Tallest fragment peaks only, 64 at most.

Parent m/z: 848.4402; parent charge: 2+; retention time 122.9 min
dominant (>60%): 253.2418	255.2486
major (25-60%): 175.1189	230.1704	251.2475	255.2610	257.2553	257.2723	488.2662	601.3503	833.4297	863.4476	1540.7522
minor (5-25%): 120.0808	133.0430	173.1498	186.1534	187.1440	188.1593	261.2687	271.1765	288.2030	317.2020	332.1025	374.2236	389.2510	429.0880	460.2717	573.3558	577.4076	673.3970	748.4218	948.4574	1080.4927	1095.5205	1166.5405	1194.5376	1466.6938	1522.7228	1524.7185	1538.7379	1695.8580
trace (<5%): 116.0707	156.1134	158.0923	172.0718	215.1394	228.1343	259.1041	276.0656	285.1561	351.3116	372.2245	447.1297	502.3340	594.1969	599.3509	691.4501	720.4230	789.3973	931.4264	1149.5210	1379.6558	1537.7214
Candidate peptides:
#1 (tmt)-SGNLFDC(cam)GNLTIR 99%
Calculated monoisotopic mass: 1694.8613 Da | Error: +2.7 ppm | Share of listed intensity explained: 46% | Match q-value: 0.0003 | Taxon: Cyprinodon variegatus
Explained peaks: y1 (175.1189), y2 (288.2030), y3 (389.2510), y4 (502.3340), y6 (673.3970), y7 (833.4297), y8 (948.4574), y9 (1095.5205), b1 (317.2020), b2 (374.2236), b3 (488.2662), b4 (601.3503), b5 (748.4218), b6 (863.4476), b8 (1080.4927), b9 (1194.5376), y1-NH3 (158.0923), y2-NH3 (271.1765), y3-NH3 (372.2245), y5-NH3 (599.3509), y8-NH3 (931.4264), a3 (460.2717), a4 (573.3558), a5 (720.4230), a9 (1166.5405), precursor (1695.8580), internal GNL (285.1561), internal C(cam)GN (332.1025), internal DC(cam)GN (447.1297), imm. F (120.0808), imm. C(cam) (133.0430), tag ion (230.1704)

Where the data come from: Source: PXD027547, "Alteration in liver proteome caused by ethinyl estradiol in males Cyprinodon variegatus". The biological material was derived from Cyprinodon variegatus. Experimental condition: run type: fraction series; material: liver; sex: male; TMT mix: 5 ethinyl estradiol 100 ng/L pools and 5 solvent control (DMSO) pools; time: 7 days exposure. The peptides come from proteins digested with trypsin. Mass spectrometer: LTQ Orbitrap Elite.